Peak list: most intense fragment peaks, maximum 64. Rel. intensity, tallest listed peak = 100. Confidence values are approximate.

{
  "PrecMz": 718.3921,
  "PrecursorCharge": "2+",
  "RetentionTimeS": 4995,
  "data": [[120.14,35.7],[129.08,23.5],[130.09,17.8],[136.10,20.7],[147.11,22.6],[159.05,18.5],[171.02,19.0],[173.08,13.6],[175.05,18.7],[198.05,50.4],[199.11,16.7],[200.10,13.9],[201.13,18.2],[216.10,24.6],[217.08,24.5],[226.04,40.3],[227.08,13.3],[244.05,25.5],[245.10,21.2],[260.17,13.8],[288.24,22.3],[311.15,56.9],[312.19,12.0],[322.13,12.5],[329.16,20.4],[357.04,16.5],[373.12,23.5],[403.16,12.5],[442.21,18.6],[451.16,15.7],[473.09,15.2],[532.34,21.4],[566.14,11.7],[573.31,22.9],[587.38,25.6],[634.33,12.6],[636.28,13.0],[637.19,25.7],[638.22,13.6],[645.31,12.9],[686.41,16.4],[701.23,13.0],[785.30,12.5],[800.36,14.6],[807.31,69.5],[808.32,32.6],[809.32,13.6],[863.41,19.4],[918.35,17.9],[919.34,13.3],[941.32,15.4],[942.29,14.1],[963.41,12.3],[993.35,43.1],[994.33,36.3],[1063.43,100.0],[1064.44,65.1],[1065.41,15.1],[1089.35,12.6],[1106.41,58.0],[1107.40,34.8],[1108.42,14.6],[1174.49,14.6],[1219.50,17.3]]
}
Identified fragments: 147.11 [y1] | 260.17 [y2] | 634.33 [y5] | 532.34 [y9^2+] | 245.10 [b2] | 373.12 [b3] | 129.08 [y1-H2O] | 637.19 [b6-H2O] | 785.30 [b7-NH3] | 442.21 [a4] | 1063.43 [b9 or y9]
Proposed peptides:
- FPQPANFNFLLK, probability 0.99
Elemental formula: C71H102N16O16; Matched intensity: 20%; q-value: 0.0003; From protein: Spermatogenesis-associated protein 20-like TRX domain-containing protein (A0A913YRN8); Taxon: Exaiptasia diaphana

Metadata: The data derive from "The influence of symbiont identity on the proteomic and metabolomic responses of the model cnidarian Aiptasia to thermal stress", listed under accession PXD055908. Sample organism: Exaiptasia diaphana. Proteins were subjected to digestion with trypsin. Instrument used: Orbitrap Fusion Lumos. Fragmentation used: HCD. Fragments were measured at unit resolution, so match them within 0.5 m/z.